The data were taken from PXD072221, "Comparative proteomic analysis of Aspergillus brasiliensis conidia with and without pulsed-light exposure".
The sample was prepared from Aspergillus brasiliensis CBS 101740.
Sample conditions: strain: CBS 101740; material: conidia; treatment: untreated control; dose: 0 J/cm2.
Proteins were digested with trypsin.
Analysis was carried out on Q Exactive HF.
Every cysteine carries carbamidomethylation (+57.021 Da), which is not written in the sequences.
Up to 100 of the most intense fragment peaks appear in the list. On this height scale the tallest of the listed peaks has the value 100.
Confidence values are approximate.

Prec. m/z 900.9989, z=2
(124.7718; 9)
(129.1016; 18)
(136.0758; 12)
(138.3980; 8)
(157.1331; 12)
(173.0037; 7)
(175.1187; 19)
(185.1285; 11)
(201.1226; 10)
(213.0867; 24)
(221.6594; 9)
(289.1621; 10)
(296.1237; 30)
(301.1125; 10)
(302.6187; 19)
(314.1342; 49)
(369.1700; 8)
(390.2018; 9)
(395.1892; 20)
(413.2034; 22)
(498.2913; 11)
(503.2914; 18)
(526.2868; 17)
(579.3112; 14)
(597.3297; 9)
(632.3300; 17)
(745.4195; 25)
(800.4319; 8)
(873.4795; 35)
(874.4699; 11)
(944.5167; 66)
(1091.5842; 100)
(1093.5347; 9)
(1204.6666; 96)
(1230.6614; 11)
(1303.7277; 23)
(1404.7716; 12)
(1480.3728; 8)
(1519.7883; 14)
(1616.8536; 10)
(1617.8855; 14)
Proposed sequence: ALPDTVLFAQLELTNR, probability 99%
Molecular formula: C81H133N21O25
Matched intensity: 78%
Cleavages seen: 14 of 15
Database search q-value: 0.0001
Observed mass: 1799.983 Da
Residues the ladder does not order: A1-L2
Peak identities: 157.1331 = a2, 175.1187 = y1, 185.1285 = b2, 201.1226 = int. TV, 213.0867 = int. PD, 289.1621 = y2, 296.1237 = int. PDT-H2O, 314.1342 = int. PDT, 390.2018 = y3, 413.2034 = int. PDTV, 503.2914 = y4, 526.2868 = int. PDTVL, 579.3112 = b6-H2O, 597.3297 = b6, 632.3300 = y5, 745.4195 = y6, 800.4319 = y14-NH3 2+, 873.4795 = y7, 944.5167 = y8, 1091.5842 = y9, 1204.6666 = y10, 1303.7277 = y11, 1404.7716 = y12, 1519.7883 = y13, 1616.8536 = y14